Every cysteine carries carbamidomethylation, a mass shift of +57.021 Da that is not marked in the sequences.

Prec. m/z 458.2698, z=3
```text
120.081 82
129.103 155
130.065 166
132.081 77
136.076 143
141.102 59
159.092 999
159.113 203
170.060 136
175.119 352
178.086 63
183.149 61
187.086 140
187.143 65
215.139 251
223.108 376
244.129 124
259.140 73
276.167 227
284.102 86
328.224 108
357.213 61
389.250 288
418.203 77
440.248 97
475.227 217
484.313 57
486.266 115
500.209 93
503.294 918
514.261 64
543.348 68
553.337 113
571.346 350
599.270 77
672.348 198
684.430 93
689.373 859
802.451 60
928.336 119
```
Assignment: DKTLIIWNLTR (0.98)
Modified residues: none | Calculated monoisotopic mass: 1371.7874 Da | Bonds covered: 7 of 10 | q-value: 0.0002 | Order taken from the database: D1-K2, T3-I5
Marked peaks: y_1 175.12, y_2 276.17, y_3 389.25, y_4 503.29, y_5 689.37, y_6 802.45, b_2 244.13, b_5 571.35, b_6 684.43, y_2-NH3 259.14, y_4-NH3 486.27, y_5-NH3 672.35, b_4-H2O 440.25, b_5-H2O 553.34, a_5 543.35, internal-TL-CO 187.14, internal-TL 215.14, internal-TLI 328.22, immonium W 159.09

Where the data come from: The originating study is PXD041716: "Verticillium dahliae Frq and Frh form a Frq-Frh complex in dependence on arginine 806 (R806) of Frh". The sample was prepared from Verticillium dahliae JR2. Experimental condition: strain: JR2; material: mycelium; medium: simulated xylem medium; time: 2 days; extract: GFP pull-down eluate. Protein digestion was performed with trypsin. Spectra from Q Exactive HF. Fragment m/z values are singly charged equivalents where a charge could be assigned, and as recorded otherwise.